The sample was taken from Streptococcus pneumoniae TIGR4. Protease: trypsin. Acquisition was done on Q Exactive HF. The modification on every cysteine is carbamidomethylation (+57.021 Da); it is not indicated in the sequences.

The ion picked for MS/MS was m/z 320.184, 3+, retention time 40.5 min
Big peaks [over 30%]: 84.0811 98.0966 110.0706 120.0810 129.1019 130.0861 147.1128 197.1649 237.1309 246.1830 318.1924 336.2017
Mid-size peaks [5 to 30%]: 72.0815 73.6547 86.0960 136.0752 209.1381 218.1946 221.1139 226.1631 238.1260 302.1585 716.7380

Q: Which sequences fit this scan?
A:
1) HVVFTEVK - 98%

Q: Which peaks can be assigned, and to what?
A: 72.0815 -> immonium V, 84.0811 -> immonium K-NH3, 110.0706 -> immonium H, 120.0810 -> immonium F, 129.1019 -> y1-H2O, 130.0861 -> y1-NH3, 147.1128 -> y1, 209.1381 -> a2, 237.1309 -> b2, 246.1830 -> y2, 318.1924 -> b3-H2O, 336.2017 -> b3